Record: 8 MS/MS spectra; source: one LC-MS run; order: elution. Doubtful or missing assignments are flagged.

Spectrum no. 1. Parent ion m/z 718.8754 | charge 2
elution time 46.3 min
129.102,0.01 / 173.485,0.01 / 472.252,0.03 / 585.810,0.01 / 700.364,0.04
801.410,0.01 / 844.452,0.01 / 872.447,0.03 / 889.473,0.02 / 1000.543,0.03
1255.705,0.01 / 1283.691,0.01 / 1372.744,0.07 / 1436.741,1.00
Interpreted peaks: 472.252 b4, 700.364 b6 +ID, 801.410 b7 +T, 872.447 b8 +A, 1000.543 b9 +K, 1283.691 b12-CH4SO, 844.452 a8, 1436.741 precursor
Interpretation: RSLDIDTAKSM(ox)LA
Confidence: 0.90
Other contenders: none in contention

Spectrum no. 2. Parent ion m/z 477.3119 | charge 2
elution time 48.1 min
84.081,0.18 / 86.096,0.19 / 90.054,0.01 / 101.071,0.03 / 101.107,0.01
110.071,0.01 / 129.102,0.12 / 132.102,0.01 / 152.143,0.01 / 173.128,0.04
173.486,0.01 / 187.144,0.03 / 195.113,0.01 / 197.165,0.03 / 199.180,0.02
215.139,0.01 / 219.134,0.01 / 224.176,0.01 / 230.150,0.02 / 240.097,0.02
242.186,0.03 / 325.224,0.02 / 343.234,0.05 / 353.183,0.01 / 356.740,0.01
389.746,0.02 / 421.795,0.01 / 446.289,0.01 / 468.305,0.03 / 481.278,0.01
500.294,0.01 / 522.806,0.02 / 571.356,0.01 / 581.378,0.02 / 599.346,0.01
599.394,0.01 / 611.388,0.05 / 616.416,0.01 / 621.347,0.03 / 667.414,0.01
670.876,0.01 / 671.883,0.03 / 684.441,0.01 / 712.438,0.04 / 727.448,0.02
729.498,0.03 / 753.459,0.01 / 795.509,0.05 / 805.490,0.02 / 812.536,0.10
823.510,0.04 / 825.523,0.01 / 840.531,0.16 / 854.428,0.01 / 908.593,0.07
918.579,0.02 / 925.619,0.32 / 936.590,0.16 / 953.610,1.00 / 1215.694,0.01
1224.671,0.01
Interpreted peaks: no ion series assigned
Interpretation: no reliable match

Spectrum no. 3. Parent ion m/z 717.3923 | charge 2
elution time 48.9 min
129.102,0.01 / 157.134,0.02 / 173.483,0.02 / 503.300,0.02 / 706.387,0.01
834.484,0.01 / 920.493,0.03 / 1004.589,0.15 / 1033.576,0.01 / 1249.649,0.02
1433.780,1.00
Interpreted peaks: 920.493 y8, 1033.576 y9 +L, 1249.649 y11 +SE, 157.134 a2, 1433.780 precursor
Interpretation: ALSELSDLHAHKL
Confidence: 0.90
Other contenders: none in contention

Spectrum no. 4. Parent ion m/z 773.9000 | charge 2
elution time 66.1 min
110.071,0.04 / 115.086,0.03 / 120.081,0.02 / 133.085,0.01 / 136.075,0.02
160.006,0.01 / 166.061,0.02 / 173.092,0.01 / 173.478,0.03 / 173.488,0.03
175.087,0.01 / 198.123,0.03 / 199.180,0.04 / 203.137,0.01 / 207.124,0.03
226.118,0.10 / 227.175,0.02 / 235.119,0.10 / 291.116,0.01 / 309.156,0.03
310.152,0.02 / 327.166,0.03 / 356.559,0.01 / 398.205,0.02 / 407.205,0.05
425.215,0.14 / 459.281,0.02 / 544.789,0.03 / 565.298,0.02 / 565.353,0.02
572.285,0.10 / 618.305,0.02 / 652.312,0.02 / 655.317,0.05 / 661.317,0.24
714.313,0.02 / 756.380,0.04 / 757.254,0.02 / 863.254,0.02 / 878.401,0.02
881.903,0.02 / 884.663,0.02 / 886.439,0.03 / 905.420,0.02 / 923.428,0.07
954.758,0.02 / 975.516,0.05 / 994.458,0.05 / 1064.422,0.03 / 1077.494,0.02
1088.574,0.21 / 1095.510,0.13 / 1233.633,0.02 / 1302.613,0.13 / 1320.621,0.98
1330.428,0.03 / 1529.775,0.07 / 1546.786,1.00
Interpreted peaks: 425.215 y4, 572.285 y5 +F, 923.428 y8 +STY, 994.458 y9 +A, 1095.510 y10 +T, 1320.621 y12 +PQ, 227.175 b2 +IL, 975.516 b9, 173.092 y2-H2O, 310.152 y3-H2O, 407.205 y4-H2O, 905.420 y8-H2O, 1077.494 y10-H2O, 1302.613 y12-H2O, 199.180 a2, 1546.786 precursor, 198.123 internal PQ-CO, 207.124 internal PH-CO, 226.118 internal PQ, 235.119 internal PH, 309.156 internal PQT-H2O, 327.166 internal PQT, 398.205 internal PQTA, 110.071 immonium H, 120.081 immonium F, 136.075 immonium Y
Interpretation: ILPQTASTYFPHTA
Confidence: 0.90
Other contenders: none in contention

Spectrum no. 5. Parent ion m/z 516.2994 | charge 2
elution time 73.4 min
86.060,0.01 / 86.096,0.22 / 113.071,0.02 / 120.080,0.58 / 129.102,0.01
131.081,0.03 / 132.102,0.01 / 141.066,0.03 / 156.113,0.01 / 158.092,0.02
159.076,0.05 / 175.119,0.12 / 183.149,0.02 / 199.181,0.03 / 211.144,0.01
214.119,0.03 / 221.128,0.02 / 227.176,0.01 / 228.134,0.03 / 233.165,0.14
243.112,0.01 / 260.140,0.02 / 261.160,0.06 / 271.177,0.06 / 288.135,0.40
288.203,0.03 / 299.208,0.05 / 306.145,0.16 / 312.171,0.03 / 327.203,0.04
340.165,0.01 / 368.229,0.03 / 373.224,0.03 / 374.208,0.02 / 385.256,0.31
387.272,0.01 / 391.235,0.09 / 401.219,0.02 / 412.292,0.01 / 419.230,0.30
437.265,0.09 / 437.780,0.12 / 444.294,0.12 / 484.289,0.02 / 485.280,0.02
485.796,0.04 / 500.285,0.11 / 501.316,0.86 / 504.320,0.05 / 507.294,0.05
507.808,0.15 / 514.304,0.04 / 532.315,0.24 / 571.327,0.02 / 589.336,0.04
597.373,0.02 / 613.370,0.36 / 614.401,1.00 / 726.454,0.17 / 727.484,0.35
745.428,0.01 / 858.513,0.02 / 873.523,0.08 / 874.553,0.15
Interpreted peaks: no ion series assigned
Interpretation: not identified

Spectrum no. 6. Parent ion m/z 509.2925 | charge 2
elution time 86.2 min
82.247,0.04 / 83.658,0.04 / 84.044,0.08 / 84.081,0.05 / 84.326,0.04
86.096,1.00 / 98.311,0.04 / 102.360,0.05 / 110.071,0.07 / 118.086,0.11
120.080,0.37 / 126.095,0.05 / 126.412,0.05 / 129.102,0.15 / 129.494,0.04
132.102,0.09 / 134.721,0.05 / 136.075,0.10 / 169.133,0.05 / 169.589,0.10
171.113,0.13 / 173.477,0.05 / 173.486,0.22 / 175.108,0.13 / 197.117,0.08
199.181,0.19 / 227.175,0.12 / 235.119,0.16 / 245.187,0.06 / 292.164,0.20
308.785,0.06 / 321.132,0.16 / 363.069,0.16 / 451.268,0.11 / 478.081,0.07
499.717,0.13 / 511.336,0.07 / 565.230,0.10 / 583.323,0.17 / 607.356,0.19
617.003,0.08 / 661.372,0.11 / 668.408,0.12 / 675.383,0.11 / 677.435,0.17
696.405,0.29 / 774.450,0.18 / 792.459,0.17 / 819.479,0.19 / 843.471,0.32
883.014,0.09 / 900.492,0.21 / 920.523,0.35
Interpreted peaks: 118.086 y1 +V, 175.108 y2 +G, 819.479 y7, 920.523 y8 +T, 583.323 b5, 292.164 b5²⁺, 696.405 b6 +I, 843.471 b7 +F, 900.492 b8 +G, 451.268 b4-NH3, 171.113 a2, 668.408 a6, 86.096 immonium L/I, 120.080 immonium F
Interpretation: PTIRDIFGV
Confidence: 0.90
Other contenders: none in contention

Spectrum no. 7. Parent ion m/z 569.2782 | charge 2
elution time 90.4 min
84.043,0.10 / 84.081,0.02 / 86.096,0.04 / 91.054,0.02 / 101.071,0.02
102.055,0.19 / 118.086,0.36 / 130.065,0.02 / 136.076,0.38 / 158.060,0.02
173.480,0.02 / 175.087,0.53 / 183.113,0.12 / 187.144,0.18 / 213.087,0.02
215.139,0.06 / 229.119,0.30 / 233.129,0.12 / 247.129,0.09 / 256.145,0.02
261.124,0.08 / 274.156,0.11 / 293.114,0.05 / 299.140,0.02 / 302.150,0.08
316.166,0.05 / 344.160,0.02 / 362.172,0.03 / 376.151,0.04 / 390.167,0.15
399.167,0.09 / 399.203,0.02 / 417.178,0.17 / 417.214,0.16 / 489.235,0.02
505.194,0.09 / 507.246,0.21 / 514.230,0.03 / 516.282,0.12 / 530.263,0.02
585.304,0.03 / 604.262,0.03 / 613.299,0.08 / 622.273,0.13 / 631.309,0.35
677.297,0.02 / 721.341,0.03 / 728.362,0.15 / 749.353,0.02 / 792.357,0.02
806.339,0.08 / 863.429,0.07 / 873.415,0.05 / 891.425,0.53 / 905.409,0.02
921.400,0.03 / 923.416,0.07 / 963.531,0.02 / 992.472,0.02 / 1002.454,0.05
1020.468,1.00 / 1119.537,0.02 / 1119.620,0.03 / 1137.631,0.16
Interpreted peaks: no ion series assigned
Interpretation: unidentified

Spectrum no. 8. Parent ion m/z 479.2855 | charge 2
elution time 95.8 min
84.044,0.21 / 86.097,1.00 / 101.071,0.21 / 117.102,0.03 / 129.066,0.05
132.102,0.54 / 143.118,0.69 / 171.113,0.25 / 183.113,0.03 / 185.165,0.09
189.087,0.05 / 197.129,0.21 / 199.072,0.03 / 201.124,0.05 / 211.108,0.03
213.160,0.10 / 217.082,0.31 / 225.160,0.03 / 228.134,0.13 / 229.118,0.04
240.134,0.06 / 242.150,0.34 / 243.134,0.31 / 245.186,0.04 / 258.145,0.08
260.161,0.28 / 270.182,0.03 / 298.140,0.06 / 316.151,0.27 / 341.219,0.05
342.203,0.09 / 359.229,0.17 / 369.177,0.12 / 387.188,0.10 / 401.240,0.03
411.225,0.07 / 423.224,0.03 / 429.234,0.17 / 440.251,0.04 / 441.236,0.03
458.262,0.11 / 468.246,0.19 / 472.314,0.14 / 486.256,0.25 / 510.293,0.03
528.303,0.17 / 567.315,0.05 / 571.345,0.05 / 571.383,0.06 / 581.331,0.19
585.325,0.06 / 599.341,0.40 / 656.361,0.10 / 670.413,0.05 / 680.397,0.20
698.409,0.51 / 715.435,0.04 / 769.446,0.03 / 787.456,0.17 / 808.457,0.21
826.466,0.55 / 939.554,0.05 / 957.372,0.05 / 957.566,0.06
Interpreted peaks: 132.102 y1 +L, 245.186 y2 +L, 359.229 y3 +N, 472.314 y4 +L, 571.383 y5 +V, 787.456 y7 +SE, 171.113 b2 +LG, 258.145 b3 +S, 387.188 b4 +E, 486.256 b5 +V, 599.341 b6 +L, 826.466 b8 +NL, 341.219 y3-H2O, 342.203 y3-NH3, 769.446 y7-H2O, 240.134 b3-H2O, 369.177 b4-H2O, 468.246 b5-H2O, 581.331 b6-H2O, 808.457 b8-H2O, 143.118 a2, 458.262 a5, 571.345 a6, 957.566 precursor, 185.165 internal VL-CO, 189.087 internal SE-CO, 199.072 internal SE-H2O, 201.124 internal EV-CO, 211.108 internal EV-H2O, 213.160 internal VL, 217.082 internal SE, 228.134 internal LN, 229.118 internal EV, 298.140 internal SEV-H2O, 316.151 internal SEV, 429.234 internal SEVL, 84.044 immonium E-H2O, 86.097 immonium L/I
Interpretation: LGSEVLNLL
Confidence: 0.98
Other contenders: none in contention

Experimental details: The specimen is from Homo sapiens. The sample: run type: fraction series; strain: SK-N-MC expressing HLA-A*02:01; material: cells; health: Ewing sarcoma; treatment: untreated; extract: HLA class I peptides (bb7.2 immunoprecipitation); fraction: 1. The peptides went into the measurement without being digested by a protease. Instrument: Orbitrap Fusion.